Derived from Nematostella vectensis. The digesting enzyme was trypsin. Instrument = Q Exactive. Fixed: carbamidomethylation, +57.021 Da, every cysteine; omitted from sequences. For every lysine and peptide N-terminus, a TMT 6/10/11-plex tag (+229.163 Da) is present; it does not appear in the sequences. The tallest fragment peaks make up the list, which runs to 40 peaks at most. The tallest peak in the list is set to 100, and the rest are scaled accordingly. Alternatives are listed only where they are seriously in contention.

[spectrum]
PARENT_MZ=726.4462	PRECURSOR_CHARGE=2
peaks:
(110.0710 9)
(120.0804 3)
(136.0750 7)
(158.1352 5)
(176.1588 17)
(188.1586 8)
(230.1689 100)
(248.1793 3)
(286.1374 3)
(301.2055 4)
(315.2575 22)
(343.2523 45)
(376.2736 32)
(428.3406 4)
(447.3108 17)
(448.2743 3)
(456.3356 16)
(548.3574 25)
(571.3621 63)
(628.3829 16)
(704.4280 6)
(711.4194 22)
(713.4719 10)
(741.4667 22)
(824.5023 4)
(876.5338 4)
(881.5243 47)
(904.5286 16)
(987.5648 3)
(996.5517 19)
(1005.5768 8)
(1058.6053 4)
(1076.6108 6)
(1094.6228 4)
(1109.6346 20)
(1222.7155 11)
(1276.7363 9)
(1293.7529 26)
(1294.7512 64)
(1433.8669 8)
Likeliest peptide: LLDGLYTAK [99%]
Modified residues: only the fixed ones
Chemical formula: C62[13C]8H116N12[15N]2O18
Share of listed intensity explained: 75%
Cleavages seen: 8 of 8
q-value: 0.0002
Taxon: Nematostella vectensis
Observed mass: 1450.878 Da
Matched peaks:
| m/z | ion |
|---|---|
| 376.2736 | y1 |
| 447.3108 | y2 |
| 548.3574 | y3 |
| 711.4194 | y4 |
| 824.5023 | y5 |
| 881.5243 | y6 |
| 996.5517 | y7 |
| 1109.6346 | y8 |
| 343.2523 | b1 |
| 456.3356 | b2 |
| 571.3621 | b3 |
| 628.3829 | b4 |
| 741.4667 | b5 |
| 904.5286 | b6 |
| 1005.5768 | b7 |
| 1076.6108 | b8 |
| 987.5648 | b7-H2O |
| 1058.6053 | b8-H2O |
| 315.2575 | a1 |
| 428.3406 | a2 |
| 713.4719 | a5 |
| 876.5338 | a6 |
| 286.1374 | internal-LDG |
| 136.0750 | imm Y |
| 230.1689 | tag ion |